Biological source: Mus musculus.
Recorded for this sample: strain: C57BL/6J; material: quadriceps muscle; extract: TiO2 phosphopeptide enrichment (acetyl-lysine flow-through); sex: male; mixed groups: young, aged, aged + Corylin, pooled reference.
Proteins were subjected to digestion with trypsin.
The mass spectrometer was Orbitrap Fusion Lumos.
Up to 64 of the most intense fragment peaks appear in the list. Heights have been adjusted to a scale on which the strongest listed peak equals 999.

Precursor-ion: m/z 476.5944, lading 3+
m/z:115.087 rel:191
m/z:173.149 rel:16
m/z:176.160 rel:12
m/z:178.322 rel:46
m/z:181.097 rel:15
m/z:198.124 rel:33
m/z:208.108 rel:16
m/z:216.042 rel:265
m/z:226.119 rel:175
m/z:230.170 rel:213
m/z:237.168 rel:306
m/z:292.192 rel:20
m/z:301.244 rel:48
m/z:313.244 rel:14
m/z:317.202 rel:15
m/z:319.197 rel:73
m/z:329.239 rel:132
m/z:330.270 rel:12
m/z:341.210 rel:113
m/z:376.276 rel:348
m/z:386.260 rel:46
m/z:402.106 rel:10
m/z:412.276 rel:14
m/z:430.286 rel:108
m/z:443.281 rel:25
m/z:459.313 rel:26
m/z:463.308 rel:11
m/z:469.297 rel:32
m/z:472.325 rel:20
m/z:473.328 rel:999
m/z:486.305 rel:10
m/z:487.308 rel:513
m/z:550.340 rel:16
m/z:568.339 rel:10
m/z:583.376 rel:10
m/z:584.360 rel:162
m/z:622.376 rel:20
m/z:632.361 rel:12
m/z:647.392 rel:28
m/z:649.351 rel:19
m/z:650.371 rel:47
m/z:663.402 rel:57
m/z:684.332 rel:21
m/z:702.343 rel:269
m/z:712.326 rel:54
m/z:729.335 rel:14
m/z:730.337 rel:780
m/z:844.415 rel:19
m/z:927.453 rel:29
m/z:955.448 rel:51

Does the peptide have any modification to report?
Yes, the peptide has a TMT 6/10/11-plex tag on the N-terminus, phosphorylation on Y4 and a TMT 6/10/11-plex tag on K8.

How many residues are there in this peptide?
Residue count: 8.

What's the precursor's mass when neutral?
From (m/z − 1.00728) × 3 we get 1426.761 Da.

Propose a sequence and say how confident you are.
1. (+229.16)-VTGY(+79.97)PQPK(+229.16) - 99%

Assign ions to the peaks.
376.276 [y1], 473.328 [y2], 237.168 [y2(2+)], 329.239 [b1], 430.286 [b2], 487.308 [b3], 730.337 [b4], 955.448 [b6], 583.376 [y3-18], 584.360 [y3-17], 341.210 [y4-17(2+)], 412.276 [b2-18], 469.297 [b3-18], 712.326 [b4-18], 301.244 [a1], 459.313 [a3], 702.343 [a4], 927.453 [a6], 198.124 [internal PQ-28], 226.119 [internal PQ], 402.106 [internal TGY(+79.97)], 216.042 [immonium Y(ph)], 230.170 [cleaved tag]

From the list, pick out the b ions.
b1, b2, b3, b4 and b6.

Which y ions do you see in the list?
y1 and y2.

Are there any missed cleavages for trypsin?
No missed cleavages.

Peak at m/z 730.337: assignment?
The signal at m/z 730.337 is annotated b4: the first 4 residues (VTGY), charge 1+.